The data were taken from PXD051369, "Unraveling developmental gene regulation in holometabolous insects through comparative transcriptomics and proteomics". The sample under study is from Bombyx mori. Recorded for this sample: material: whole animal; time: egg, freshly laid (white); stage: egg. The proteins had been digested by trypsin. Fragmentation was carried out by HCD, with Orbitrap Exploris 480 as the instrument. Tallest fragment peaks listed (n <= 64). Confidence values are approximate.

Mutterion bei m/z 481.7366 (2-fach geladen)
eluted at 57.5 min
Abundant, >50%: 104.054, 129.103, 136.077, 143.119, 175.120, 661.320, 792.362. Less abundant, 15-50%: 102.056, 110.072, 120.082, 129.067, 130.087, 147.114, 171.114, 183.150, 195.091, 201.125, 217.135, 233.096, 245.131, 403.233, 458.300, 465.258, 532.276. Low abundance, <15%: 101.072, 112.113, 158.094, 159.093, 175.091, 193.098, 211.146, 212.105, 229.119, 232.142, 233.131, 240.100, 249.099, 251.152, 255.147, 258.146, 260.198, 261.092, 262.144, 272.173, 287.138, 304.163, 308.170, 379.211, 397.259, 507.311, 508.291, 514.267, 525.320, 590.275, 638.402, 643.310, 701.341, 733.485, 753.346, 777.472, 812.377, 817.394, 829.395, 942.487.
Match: GLMEEVER, very strong
Mods: none
Molecular formula: C39H67N11O15S
Monoisotopic mass: 961.4539 Da
Share of listed intensity explained: 40%
Backbone bonds with an ion: 6 of 7
Protein match: BRO1 domain-containing protein (A0A8R1WH06)
Protein positions: 551-558
Taxon: Bombyx mori
Order not shown by the fragments: G1-L2
Interpreted peaks: imm(E) 102.056 | imm(M) 104.054 | a2 143.119 | y1-NH3 158.094 | b2 171.114 | y1 175.120 | y2-NH3 287.138 | y2 304.163 | y3 403.233 | y4-H2O 514.267 | y4 532.276 | y5-H2O 643.310 | y5 661.320 | y6 792.362